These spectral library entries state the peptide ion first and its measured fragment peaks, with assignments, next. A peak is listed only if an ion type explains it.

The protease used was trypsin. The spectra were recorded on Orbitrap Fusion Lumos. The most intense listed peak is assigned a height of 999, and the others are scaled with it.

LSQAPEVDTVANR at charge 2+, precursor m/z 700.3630
    [172.108,38] <int(QA-CO)>
    [173.128,25] <a2>
    [175.118,70] <y1>
    [183.111,21] <b2-H2O>
    [199.106,41] <int(PE-CO)>
    [200.102,48] <int(QA)>
    [201.122,44] <b2>
    [216.097,49] <int(SQ)>
    [227.102,65] <int(PE)>
    [269.125,15] <int(SQA-H2O)>
    [287.134,63] <int(SQA)>
    [311.170,114] <b3-H2O>
    [326.170,22] <int(PEV)>
    [329.181,84] <b3>
    [372.225,18] <a4>
    [382.205,18] <b4-H2O>
    [400.218,75] <b4>
    [441.194,24] <int(PEVD)>
    [500.755,105] <y9++>
    [560.314,177] <y5>
    [591.295,35] <y11-H2O++>
    [675.339,107] <y6>
    [774.408,135] <y7>
    [903.452,60] <y8>
    [982.492,18] <y9-H2O>
    [983.476,17] <y9-NH3>
    [1000.504,999] <y9>
    [1071.540,202] <y10>
    [1182.571,23] <y11-NH3>
    [1199.606,17] <y11>
ID confidence: 99%